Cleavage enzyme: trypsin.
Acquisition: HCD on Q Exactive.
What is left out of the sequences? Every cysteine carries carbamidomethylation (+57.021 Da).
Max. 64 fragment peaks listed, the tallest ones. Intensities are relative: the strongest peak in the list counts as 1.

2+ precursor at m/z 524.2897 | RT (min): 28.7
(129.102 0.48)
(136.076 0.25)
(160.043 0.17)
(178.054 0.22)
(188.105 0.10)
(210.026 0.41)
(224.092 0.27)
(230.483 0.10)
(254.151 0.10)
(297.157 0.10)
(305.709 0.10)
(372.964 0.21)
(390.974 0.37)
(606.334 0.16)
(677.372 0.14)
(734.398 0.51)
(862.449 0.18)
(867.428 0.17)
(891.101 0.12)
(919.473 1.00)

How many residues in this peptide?
The peptide has 10 residues.

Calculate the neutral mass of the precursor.
1046.565 Da, i.e. (m/z − 1.00728) × 2.

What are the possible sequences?
KGQGAFLNGR - high

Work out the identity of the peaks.
919.473 is y9, 734.398 is y7, 862.449 is y8, 606.334 is y5, 677.372 is y6, 297.157 is b3-NH3

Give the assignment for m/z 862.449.
The m/z 862.449 peak is y8, meaning the last 8 residues (QGAFLNGR), charge 1+.

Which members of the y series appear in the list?
y5, y6, y7, y8 and y9.

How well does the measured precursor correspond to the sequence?
The mass error is +2.6 ppm, as the calculated m/z is 524.2883.

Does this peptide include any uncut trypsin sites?
Count: 1. Location: after K1.